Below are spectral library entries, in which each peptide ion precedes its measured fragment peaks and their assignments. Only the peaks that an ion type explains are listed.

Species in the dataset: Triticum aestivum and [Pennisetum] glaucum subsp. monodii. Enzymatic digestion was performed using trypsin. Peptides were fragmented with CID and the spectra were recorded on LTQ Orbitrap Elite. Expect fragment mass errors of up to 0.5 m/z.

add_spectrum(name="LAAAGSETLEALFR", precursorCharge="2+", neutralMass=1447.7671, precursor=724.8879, peaks=[
    (256.30, 24, "b3+"),
    (322.33, 21, "y2+"),
    (435.33, 38, "y3+"),
    (506.41, 73, "y4+"),
    (588.60, 23, "y11-H2O++"),
    (597.47, 19, "y11++"),
    (668.69, 27, "y13++"),
    (748.56, 65, "y6+"),
    (796.62, 25, "b9-H2O+"),
    (849.64, 100, "y7+"),
    (850.76, 43, "y7+ isotope"),
    (978.70, 60, "y8+"),
    (1065.63, 50, "y9+"),
    (1066.79, 23, "y9+ isotope"),
    (1122.63, 94, "y10+"),
    (1123.65, 62, "y10+ isotope"),
    (1264.80, 21, "y12+")
])
Certainty: 0.99